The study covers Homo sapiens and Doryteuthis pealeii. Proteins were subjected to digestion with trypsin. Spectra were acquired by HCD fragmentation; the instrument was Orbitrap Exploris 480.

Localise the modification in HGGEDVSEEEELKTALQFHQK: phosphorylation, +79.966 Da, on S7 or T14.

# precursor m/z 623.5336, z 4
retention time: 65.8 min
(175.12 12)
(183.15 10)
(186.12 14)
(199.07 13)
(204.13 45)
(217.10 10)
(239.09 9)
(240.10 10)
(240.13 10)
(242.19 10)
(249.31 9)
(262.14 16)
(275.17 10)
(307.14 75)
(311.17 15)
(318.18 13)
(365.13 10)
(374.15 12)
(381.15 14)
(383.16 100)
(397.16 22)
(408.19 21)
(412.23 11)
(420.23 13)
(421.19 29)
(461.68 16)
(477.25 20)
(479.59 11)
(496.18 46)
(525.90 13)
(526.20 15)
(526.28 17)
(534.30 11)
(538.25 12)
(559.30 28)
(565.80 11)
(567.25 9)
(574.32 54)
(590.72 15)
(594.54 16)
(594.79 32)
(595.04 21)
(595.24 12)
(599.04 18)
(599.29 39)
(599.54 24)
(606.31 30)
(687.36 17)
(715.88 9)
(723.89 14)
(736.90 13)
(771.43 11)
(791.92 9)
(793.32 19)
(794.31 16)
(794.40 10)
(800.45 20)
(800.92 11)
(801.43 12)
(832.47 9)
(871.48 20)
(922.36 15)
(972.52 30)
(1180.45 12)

Modification at S7 explains y13²⁺ at 800.92 and y8 at 972.52; modification at T14 does not. The peptide is HGGEDVS(+79.97)EEEELKTALQFHQK; the site is S7.

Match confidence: 0.99
Fragment assignments:
275.17: y2
381.15: b4
397.16: b8-H3PO4²⁺
412.23: y3
461.68: b9-H3PO4²⁺
496.18: b5
526.20: b10-H3PO4²⁺
526.28: internal LQFH
559.30: y4
590.72: b11-H3PO4²⁺
595.24: b6
599.04: precursor-H3PO4⁴⁺
599.29: precursor-H3PO4⁴⁺ M+1
599.54: precursor-H3PO4⁴⁺ M+2
687.36: y5
791.92: y13-H2O²⁺
793.32: b8-H3PO4
800.45: y6
800.92: y13²⁺
871.48: y7
922.36: b9-H3PO4
972.52: y8
1180.45: b11-H3PO4